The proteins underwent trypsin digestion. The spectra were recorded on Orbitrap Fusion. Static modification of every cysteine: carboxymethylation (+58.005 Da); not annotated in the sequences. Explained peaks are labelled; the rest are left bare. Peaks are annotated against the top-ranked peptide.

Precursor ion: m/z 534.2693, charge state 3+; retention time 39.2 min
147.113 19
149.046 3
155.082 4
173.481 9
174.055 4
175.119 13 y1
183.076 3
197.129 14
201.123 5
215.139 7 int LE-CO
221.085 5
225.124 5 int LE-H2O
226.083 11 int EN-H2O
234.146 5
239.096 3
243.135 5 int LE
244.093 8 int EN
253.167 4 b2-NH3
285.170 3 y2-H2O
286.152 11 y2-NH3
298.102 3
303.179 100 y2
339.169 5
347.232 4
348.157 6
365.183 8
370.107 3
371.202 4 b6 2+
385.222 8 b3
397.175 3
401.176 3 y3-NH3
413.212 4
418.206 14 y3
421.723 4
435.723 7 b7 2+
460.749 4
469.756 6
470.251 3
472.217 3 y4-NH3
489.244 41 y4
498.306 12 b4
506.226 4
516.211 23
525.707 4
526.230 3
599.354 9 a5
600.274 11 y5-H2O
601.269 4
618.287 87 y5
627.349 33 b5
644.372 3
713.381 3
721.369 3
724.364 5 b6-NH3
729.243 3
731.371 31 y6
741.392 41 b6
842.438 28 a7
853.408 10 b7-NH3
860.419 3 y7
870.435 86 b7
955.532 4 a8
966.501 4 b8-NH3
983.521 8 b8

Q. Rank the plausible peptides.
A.
1. IRDLENELEADQR: high

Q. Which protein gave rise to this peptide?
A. Paramyosin (MEDL_24660, A0A8S3RM96), residues 746 to 758.

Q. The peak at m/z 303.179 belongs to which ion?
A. The ion at m/z 303.179 is y2, corresponding to the last 2 residues (QR), charge 1+.

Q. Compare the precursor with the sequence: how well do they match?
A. Theory gives m/z 534.2690; the error is then +0.5 ppm.